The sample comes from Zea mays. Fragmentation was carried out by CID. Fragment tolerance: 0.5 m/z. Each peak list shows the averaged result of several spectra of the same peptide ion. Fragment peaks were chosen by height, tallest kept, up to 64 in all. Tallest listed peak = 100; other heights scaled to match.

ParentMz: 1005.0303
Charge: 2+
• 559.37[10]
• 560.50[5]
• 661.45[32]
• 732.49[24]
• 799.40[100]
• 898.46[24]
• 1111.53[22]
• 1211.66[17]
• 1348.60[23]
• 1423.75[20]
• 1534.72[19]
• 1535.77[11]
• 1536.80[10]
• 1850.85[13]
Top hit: (tmt)-GWNPDVDYTAWVK(tmt)
ID confidence: 99%
Modifications: a TMT 6/10/11-plex tag on the N-terminus and a TMT 6/10/11-plex tag on K13; Calculated mass: 2008.0460 Da; Backbone bonds with an ion: 6 of 12; Order taken from the database: G1-W2, N3-D5, D7-T9, V12-K13
What each peak is: {"a(3)+": 559.37, "y(3)+": 661.45, "y(4)+": 732.49, "b(5)+": 799.40, "b(6)+": 898.46, "y(7)+": 1111.53, "b(10)+": 1348.60, "b(11)+": 1534.72, "b(11)+ isotope": 1535.77, "y(11)+": 1536.80}